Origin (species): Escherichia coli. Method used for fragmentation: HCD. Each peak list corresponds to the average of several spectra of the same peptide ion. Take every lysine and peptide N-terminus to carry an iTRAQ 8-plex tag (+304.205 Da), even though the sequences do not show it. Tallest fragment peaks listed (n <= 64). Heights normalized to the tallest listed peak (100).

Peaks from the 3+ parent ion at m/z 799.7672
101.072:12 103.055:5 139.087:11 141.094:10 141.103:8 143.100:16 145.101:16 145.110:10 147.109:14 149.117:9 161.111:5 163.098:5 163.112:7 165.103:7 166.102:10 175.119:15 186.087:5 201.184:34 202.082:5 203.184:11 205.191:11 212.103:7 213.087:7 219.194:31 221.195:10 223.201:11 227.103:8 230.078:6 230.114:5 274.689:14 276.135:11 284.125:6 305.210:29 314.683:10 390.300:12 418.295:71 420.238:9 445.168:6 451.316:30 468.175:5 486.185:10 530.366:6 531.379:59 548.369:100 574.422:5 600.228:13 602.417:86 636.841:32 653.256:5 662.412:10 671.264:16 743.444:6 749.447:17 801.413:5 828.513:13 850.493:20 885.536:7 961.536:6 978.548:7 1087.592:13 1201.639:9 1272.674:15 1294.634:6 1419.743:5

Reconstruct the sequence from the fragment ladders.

The 3+ precursor ion, m/z 799.7672, has neutral mass 2396.280 Da.

With water plus a proton (19.018) as the starting point, the y ladder from the C-terminus reads:
y1 451.316: +432.298 = K(+304.21)
y2 548.369: +97.053 = P
y3 662.412: +114.043 = N
y4 749.447: +87.035 = S
y5 850.493: +101.046 = T
y6 978.548: +128.055 = Q
Delta (MH+ - last y): 1418.74 = an unassigned stretch

b ladder, read from the N-terminal end, beginning with a proton (1.007):
b1 418.295: +417.288 = L/I with the terminal +304.21
b2 531.379: +113.084 = L/I
b3 602.417: +71.038 = A
b5 828.513: +226.096 = a mass that would fit E + P
b6 885.536: +57.023 = G
b8 1087.592: +202.056 = a mass that would fit D + S
b9 1201.639: +114.047 = N
b10 1272.674: +71.035 = A
b11 1419.743: +147.069 = F

The steps fix LLA[226.096]G[202.056]NAFQTSNPK, where a mass stands for residues that they leave open. Mass does not tell L from I, so L stands for either.

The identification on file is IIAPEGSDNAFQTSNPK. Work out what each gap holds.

226.096 = PE (calculated 226.095)
202.056 = SD (calculated 202.059)
Its calculated mass is 2396.280 Da, and the precursor gives 2396.280.

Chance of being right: 0.99
Labelled peaks: 101.072 is immonium Q, 186.087 is NA internal, 202.082 is SN internal, 212.103 is NP internal, 227.103 is PE internal, 230.078 is DN internal, 230.114 is QT internal, 274.689 is y2²⁺, 276.135 is FQ internal, 284.125 is PEG internal, 305.210 is whole tag, 390.300 is a1, 418.295 is b1, 451.316 is y1, 486.185 is PEGSD internal, 530.366 is y2-H2O, 531.379 is b2, 548.369 is y2, 574.422 is a3, 600.228 is PEGSDN internal, 602.417 is b3, 662.412 is y3, 749.447 is y4, 828.513 is b5, 850.493 is y5, 885.536 is b6, 978.548 is y6, 1087.592 is b8, 1201.639 is b9, 1272.674 is b10, 1419.743 is b11